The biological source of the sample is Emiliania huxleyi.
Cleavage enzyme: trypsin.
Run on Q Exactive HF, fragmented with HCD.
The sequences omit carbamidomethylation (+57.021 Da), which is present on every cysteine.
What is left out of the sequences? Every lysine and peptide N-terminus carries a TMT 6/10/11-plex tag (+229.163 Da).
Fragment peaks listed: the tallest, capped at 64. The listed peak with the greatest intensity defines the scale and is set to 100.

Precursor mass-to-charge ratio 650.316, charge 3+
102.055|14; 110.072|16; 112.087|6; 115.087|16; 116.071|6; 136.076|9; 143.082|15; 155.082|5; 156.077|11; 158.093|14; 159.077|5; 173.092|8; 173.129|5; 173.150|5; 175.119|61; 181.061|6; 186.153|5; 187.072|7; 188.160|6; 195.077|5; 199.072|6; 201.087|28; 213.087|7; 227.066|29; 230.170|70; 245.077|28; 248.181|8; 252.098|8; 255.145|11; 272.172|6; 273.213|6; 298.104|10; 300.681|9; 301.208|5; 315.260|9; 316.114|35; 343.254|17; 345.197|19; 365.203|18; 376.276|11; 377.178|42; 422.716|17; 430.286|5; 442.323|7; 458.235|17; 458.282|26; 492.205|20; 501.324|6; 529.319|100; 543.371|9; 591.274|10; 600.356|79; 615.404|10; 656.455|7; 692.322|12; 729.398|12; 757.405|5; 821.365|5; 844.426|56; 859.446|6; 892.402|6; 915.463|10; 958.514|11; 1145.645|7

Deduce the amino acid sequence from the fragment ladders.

The precursor sits at m/z 650.316 with charge 3+, so the neutral mass is 1947.926 Da.

y ladder (C-terminus first), start = water + proton (19.018):
y1 175.119: +156.101 = R
y3 377.178: +202.059 = tentatively A + M, or D + S, order unknown
y4 492.205: +115.027 = D
y5 591.274: +99.069 = V
y6 692.322: +101.048 = T
y7 821.365: +129.043 = E
y8 892.402: +71.037 = A
MH+ minus the last y ion: 1056.53 = unidentified residues

b series read N-terminus first; origin at a proton (1.007):
b1 345.197: +344.190 = D with the terminal +229.16
b2 458.282: +113.085 = L/I
b3 529.319: +71.037 = A
b4 600.356: +71.037 = A
b5 729.398: +129.042 = E
b6 844.426: +115.028 = D
b7 915.463: +71.037 = A

Across the two ladders, b 915.463 to the complement of y 892.402: 142.08 = possibly A + A

Partial sequence: DLAAEDA[142.08 Da]AETVD[202.059 Da]R. Each L may be isoleucine.

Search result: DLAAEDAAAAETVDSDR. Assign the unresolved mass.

- AA: calculated 142.074, observed 142.08
- SD: calculated 202.059, observed 202.059
The peptide's calculated mass is 1947.922 Da.

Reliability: 0.99
Fragment annotation:
imm(E): 102.055
imm(R-NH3): 112.087
int AA-CO: 115.087
int AA: 143.082
y1-NH3: 158.093
int DA-CO: 159.077
int AE-CO: 173.092
y1: 175.119
int DA: 187.072
int AE: 201.087
int ED-H2O: 227.066
whole tag: 230.170
int ED: 245.077
int AED-H2O: 298.104
int AED: 316.114
b1: 345.197
y3: 377.178
a2: 430.286
b2: 458.282
y4: 492.205
a3: 501.324
b3: 529.319
y5: 591.274
b4: 600.356
y6: 692.322
b5: 729.398
y7: 821.365
b6: 844.426
y8: 892.402
b7: 915.463